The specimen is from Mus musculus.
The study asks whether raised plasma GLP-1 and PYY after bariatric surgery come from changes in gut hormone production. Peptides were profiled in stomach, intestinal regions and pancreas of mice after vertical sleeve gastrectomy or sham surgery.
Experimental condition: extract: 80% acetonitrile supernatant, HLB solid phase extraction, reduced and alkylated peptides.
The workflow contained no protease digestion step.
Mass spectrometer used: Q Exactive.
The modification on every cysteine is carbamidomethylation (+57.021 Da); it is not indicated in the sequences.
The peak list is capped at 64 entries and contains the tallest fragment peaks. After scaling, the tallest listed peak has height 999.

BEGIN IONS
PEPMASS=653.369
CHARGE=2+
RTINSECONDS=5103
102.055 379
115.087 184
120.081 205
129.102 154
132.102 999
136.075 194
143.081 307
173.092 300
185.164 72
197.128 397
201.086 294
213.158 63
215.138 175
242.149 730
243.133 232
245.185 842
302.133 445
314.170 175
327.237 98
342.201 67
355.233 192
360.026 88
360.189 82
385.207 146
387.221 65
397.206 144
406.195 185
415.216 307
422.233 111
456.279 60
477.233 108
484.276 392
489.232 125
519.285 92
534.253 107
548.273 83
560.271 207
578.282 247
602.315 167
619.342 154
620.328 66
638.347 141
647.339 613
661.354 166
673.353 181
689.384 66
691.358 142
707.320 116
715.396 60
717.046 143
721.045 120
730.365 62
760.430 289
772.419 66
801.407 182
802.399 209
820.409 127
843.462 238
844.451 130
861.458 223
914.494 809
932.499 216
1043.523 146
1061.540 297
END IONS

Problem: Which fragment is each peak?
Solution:
* 132.102 = y1
* 245.185 = y2
* 143.081 = b2
* 242.149 = b3
* 355.233 = b4
* 484.276 = b5
* 647.339 = b6
* 932.499 = b9
* 1061.540 = b10
* 843.462 = b8-H2O
* 914.494 = b9-H2O
* 115.087 = a2
* 327.237 = a4
* 456.279 = a5
* 619.342 = a6
* 173.092 = int. TA
* 185.164 = int. VL-CO
* 197.128 = int. LT-H2O
* 201.086 = int. AE
* 213.158 = int. VL
* 215.138 = int. LT
* 243.133 = int. LE
* 302.133 = int. TAE
* 314.170 = int. AEI
* 342.201 = int. VLE
* 406.195 = int. LEY
* 415.216 = int. LTAE
* 102.055 = immonium E
* 136.075 = immonium Y

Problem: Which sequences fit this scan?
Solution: AAVLEYLTAEIL
Estimated probability: 99%

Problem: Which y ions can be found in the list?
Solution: y1 and y2.